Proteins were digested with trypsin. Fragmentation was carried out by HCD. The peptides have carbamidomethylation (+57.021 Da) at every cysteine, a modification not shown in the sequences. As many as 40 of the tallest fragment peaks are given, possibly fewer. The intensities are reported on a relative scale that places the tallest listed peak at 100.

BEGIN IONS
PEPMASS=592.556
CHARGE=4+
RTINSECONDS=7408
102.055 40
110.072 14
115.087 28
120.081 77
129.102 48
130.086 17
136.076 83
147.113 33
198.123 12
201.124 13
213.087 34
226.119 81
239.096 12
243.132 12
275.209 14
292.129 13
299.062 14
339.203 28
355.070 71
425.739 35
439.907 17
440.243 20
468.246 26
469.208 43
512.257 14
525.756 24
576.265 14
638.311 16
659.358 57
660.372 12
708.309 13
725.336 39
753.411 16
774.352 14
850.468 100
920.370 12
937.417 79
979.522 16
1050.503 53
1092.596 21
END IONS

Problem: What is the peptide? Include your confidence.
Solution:
* YYRQNPDIPQLEPSDYLKK | 0.99

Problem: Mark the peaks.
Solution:
mz,ion
147.113,y1 +K
275.209,y2 +K
753.411,y6
850.468,y7 +P
425.739,y7^2
1092.596,y9 +LE
659.358,y11^2 +PQ
439.907,y11^3
725.336,b5
937.417,b7 +PD
469.208,b7^2
1050.503,b8 +I
525.756,b8^2
638.311,b10^2 +PQ
129.102,y1-H2O
130.086,y1-NH3
708.309,b5-NH3
198.123,int PQ-CO
213.087,int PD
226.119,int PQ
339.203,int IPQ
468.246,int PQLE
576.265,int PSDYL
102.055,E immonium
136.076,Y immonium
440.243,y11^3 13C

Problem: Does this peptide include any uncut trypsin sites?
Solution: 2 left uncut: after R3 and K18.

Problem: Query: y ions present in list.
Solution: y1, y2, y6, y7, y9 and y11.

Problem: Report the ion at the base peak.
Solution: m/z 850.468 is due to y7, that is, the last 7 residues (PSDYLKK), charge 1+.